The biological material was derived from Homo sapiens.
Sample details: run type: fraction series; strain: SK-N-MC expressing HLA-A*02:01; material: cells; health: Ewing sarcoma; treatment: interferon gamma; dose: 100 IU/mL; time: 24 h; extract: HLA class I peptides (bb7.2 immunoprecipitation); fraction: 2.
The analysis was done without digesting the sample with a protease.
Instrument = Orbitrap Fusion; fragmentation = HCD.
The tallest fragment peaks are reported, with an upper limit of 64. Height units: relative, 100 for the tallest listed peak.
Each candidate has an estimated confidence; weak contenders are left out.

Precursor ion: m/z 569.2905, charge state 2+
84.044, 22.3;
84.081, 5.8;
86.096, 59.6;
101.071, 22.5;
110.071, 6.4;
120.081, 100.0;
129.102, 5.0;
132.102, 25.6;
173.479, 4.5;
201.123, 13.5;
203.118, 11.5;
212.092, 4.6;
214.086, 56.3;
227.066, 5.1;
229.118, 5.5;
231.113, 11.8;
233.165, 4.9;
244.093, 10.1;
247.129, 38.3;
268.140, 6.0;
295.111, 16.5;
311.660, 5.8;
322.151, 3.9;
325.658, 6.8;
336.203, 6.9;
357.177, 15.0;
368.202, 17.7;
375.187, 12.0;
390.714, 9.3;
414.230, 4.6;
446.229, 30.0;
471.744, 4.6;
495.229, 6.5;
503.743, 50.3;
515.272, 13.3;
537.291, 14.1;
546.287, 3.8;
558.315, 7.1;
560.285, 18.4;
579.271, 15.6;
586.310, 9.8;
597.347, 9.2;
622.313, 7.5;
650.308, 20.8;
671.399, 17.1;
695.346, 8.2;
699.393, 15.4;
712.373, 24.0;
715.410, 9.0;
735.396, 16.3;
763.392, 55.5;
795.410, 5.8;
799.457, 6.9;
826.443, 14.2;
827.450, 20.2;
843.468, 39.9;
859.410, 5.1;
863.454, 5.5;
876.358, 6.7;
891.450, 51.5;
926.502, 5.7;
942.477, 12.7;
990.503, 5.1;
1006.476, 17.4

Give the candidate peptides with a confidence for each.
FM(+15.99)QRALQDL - almost certain

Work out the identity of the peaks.
84.044 immonium Q-NH3, 86.096 immonium L/I, 101.071 immonium Q, 120.081 immonium F, 132.102 y1, 229.118 y2-H2O, 231.113 b2-CH4SO, 244.093 int. QD, 247.129 y2, 295.111 b2, 325.658 b5(2+), 357.177 y3-H2O, 375.187 y3, 446.229 b7(2+), 495.229 b8-NH3(2+), 503.743 b8(2+), 515.272 b4-CH4SO, 537.291 prec-CH4SO(2+), 560.285 prec-H2O(2+), 579.271 b4, 586.310 b5-CH4SO, 622.313 a5, 650.308 b5, 699.393 b6-CH4SO, 715.410 y6, 735.396 a6, 763.392 b6, 826.443 y7-NH3, 827.450 b7-CH4SO, 843.468 y7, 863.454 a7, 891.450 b7, 926.502 y8-CH4SO, 942.477 b8-CH4SO, 990.503 y8, 1006.476 b8

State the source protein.
NELL2-interacting cell ontogeny regulator 1 (NICOL1, Q5BLP8), residues 56 to 64.

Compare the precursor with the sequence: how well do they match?
The error is +1.4 ppm relative to the theoretical m/z of 569.2897.

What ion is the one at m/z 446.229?
m/z: 446.229 | Ion: b7(2+) | Description: the first 7 residues (FMQRALQ), charge 2+